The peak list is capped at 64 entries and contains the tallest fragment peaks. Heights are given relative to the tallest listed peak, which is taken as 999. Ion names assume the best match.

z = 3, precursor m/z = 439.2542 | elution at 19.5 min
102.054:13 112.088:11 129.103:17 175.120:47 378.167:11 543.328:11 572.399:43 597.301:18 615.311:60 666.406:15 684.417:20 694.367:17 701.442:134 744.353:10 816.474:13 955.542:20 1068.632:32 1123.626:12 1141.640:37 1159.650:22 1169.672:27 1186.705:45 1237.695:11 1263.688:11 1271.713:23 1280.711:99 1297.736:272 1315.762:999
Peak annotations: {"175.120": "y1 +R", "572.399": "y4 +KIR", "701.442": "y5 +E", "816.474": "y6 +D", "543.328": "y8++ +IR", "1186.705": "y9 +T", "615.311": "b5", "744.353": "b6 +E", "1141.640": "b9 +KIR", "684.417": "y5-NH3", "955.542": "y7-NH3", "1068.632": "y8-NH3", "1169.672": "y9-NH3", "597.301": "b5-H2O", "1123.626": "b9-H2O", "102.054": "a1", "112.088": "Imm-R-NH3"}
Matches: {"ETIRDEKIRR": "almost certain, 99%"}
Molecular formula: C54H98N20O18; Calculated monoisotopic mass: 1314.7368 Da; Taxon: Homo sapiens; Precursor neutral mass: 1314.741 Da; Order taken from the database: I3-R4, K7-R9

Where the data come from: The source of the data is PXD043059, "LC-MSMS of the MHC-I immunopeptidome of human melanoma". Sample source (organism): Homo sapiens. Recorded for this sample: extract: MHC class I immunoprecipitated peptides. No protease was added before measurement. Source instrument: orbitrap.